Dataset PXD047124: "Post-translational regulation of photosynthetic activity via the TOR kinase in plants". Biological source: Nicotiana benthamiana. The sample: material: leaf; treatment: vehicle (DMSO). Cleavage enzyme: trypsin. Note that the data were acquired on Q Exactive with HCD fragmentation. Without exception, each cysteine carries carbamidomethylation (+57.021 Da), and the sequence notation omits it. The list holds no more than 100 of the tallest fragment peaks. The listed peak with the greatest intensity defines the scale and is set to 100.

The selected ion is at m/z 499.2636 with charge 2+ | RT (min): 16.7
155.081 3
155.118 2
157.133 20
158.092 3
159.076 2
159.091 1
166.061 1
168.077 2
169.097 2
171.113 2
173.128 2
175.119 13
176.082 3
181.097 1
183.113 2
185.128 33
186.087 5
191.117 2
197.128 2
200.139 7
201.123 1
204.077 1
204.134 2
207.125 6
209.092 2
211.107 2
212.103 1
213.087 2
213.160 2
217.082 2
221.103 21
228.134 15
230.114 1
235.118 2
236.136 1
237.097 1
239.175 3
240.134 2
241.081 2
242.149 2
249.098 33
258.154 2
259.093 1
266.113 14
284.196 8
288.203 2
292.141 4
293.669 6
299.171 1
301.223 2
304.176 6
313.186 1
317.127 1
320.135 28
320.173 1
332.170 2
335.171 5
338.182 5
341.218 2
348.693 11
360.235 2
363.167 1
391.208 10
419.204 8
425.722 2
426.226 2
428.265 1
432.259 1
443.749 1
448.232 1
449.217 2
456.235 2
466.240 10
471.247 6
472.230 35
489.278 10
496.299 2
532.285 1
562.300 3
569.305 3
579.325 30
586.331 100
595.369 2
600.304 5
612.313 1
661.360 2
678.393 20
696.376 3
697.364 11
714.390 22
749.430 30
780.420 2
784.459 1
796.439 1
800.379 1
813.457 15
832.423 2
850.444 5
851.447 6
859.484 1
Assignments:
175.119,y(1)
338.182,y(2)
466.240,y(3)
579.325,y(4)
678.393,y(5)
749.430,y(6)
443.749,y(7)++
249.098,b(2)
320.135,b(3)
419.204,b(4)
532.285,b(5)
158.092,y(1)-NH3
320.173,y(2)-H2O
448.232,y(3)-H2O
449.217,y(3)-NH3
562.300,y(4)-NH3
661.360,y(5)-NH3
221.103,a(2)
292.141,a(3)
391.208,a(4)
284.196,int(AVL)
341.218,int(VLQ)
Proposed peptide: [Gln->pyro-Glu]-QHAVLQYR
How sure: near certain, 99%
PTMs: cyclisation to pyroglutamate on the N-terminus; Mass error: -1.5 ppm; Intensity explained: 35%; Cleavages seen: 7 of 7; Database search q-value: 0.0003; Precursor neutral mass: 996.513 Da; Residues the ladder does not order: none